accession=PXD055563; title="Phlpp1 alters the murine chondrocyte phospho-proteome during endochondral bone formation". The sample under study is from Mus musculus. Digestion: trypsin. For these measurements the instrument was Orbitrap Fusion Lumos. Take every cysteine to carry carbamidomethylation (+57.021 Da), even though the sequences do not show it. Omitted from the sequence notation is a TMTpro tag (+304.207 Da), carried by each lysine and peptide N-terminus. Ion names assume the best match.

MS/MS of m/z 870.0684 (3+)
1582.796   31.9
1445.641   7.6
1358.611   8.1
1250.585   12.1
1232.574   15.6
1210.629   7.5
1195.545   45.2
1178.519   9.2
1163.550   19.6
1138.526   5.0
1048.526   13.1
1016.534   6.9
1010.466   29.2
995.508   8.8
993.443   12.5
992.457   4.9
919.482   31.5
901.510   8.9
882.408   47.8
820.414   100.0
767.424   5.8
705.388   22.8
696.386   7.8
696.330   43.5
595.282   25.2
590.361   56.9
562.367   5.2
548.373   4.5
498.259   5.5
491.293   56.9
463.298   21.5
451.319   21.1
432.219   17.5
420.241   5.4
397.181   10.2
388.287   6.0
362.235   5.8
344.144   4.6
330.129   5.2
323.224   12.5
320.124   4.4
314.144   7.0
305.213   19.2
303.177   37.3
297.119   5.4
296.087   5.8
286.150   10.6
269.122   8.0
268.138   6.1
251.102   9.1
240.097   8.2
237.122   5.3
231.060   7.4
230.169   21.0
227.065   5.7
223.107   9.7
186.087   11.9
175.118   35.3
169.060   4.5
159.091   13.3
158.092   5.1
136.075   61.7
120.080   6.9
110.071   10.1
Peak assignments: 175.118 y1, 303.177 y2, 432.219 y3, 595.282 y4, 696.330 y5, 882.408 y6, 1010.466 y7, 1138.526 y8, 1195.545 y9, 1358.611 y10, 1445.641 y11, 491.293 b1, 590.361 b2, 705.388 b3, 820.414 b4, 919.482 b5, 1048.526 b6, 1163.550 b7, 1250.585 b8, 158.092 y1-NH3, 286.150 y2-NH3, 992.457 y7-H2O, 993.443 y7-NH3, 1178.519 y9-NH3, 1232.574 b8-H2O, 463.298 a1, 562.367 a2, 186.087 GQ internal, 223.107 SY-CO internal, 231.060 N(deam)D internal, 251.102 SY internal, 314.144 GQQ internal, 330.129 VN(deam)D internal, 344.144 DVE internal, 136.075 Imm-Y, 159.091 Imm-W, 305.213 intact tag
Best match: WVN(deam)DVEDSYGQQWTYEQR (confidence 0.99)
Calculated monoisotopic mass: 2607.1839 Da
Precursor mass error: -0.2 ppm
Matched intensity: 78%
Backbone bonds with an ion: 17 of 17
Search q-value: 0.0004
Organism: Mus musculus
Observed mass: 2607.183 Da
Stretches of unproven order: none